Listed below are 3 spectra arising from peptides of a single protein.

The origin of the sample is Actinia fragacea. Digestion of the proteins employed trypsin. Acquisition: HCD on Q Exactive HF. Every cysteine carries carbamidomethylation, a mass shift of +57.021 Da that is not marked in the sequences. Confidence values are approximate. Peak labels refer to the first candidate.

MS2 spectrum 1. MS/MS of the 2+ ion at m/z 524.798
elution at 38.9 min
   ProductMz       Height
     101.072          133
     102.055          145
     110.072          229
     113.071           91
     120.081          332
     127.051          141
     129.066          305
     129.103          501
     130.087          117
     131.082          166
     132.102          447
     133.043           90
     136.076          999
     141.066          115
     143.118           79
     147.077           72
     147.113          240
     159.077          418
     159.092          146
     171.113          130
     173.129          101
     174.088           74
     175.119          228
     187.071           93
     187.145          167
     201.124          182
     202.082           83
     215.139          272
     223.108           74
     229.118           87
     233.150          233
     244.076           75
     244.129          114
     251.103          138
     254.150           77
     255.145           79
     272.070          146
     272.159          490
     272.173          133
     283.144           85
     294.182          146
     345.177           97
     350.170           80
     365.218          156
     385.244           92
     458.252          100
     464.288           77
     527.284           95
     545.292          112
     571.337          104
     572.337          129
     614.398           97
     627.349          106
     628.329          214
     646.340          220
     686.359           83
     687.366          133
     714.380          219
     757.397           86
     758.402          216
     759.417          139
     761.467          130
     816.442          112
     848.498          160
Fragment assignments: 132.10 (y1) | 215.14 (y2-H2O) | 233.15 (y2) | 244.13 (b2) | 272.16 (y3-H2O) | 345.18 (b3) | 385.24 (y4-H2O) | 527.28 (b5-H2O) | 545.29 (b5) | 628.33 (b6-H2O) | 646.34 (b6) | 759.42 (b7) | 816.44 (b8)
Matches: {"KDTTVTIGTL": "99%"}

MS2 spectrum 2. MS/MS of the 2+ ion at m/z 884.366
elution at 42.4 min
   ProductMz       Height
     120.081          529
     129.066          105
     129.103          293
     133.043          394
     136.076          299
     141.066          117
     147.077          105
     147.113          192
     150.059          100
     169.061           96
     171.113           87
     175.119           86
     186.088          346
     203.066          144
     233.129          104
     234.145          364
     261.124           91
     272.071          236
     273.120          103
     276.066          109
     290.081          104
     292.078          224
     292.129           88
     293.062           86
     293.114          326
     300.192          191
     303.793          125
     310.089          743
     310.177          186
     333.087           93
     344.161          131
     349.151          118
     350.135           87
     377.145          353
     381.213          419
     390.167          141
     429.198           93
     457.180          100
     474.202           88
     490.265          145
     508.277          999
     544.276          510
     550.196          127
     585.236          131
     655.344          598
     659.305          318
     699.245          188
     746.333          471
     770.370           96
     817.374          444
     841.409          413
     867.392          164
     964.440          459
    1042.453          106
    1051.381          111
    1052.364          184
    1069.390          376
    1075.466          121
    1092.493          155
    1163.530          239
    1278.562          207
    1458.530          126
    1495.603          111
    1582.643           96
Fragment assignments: 120.08 (immonium F) | 129.10 (y1-H2O) | 133.04 (immonium C(cam)) | 136.08 (immonium Y) | 147.11 (y1) | 169.06 (b2-NH3) | 186.09 (b2) | 234.15 (y2) | 273.12 (b3) | 333.09 (int GCD) | 381.21 (y3) | 544.28 (y4) | 659.31 (y5) | 746.33 (y6) | 817.37 (y7) | 964.44 (y8) | 1075.47 (y9-NH3) | 1092.49 (y9) | 1163.53 (y10) | 1278.56 (y11) | 1495.60 (y13) | 1582.64 (y14)
Matches: {"ANSGCDAQFASN[Deamidated]YFSK": "99%"}

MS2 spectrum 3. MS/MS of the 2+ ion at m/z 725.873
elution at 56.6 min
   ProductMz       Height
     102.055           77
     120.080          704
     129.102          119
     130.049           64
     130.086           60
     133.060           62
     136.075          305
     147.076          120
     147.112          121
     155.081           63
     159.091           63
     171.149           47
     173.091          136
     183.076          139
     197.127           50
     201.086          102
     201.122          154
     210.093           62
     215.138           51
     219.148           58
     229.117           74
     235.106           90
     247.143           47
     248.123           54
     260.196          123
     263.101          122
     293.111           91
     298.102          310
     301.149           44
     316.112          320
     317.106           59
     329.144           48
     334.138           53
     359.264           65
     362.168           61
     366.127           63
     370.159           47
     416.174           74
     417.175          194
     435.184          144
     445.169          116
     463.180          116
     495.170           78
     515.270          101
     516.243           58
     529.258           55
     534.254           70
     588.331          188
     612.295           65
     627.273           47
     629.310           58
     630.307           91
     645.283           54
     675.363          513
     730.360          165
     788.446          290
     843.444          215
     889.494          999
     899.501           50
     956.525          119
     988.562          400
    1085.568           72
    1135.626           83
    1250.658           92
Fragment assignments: 102.06 (a1) | 120.08 (immonium F) | 129.10 (y1-H2O) | 130.09 (y1-NH3) | 147.11 (y1) | 173.09 (a2) | 183.08 (b2-H2O) | 197.13 (int TL-H2O) | 201.09 (b2) | 201.12 (int VT) | 215.14 (int TL) | 219.15 (int FV-CO) | 235.11 (int DF-CO) | 247.14 (int FV) | 260.20 (y2) | 263.10 (int DF) | 298.10 (b3-H2O) | 316.11 (b3) | 317.11 (int SGGD) | 329.14 (int GGDV) | 334.14 (int ADF) | 359.26 (y3) | 362.17 (int DFV) | 435.18 (a4) | 445.17 (b4-H2O) | 463.18 (b4) | 588.33 (y6) | 645.28 (b6-H2O) | 675.36 (y7) | 788.45 (y8) | 889.49 (y9) | 988.56 (y10) | 1135.63 (y11) | 1250.66 (y12)
Matches: {"EADFVTLSGGDVLK": "99%"}

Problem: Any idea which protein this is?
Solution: Melanotransferrin-like (LOC116303713, A0A6P8IS45, Actinia tenebrosa).

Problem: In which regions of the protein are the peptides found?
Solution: EADFVTLSGGDVLK (76-89), KDTTVTIGTL (120-129), ANSGCDAQFASNYFSK (161-176).

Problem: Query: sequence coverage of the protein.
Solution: The covered part amounts to 40 of 395 residues (10%).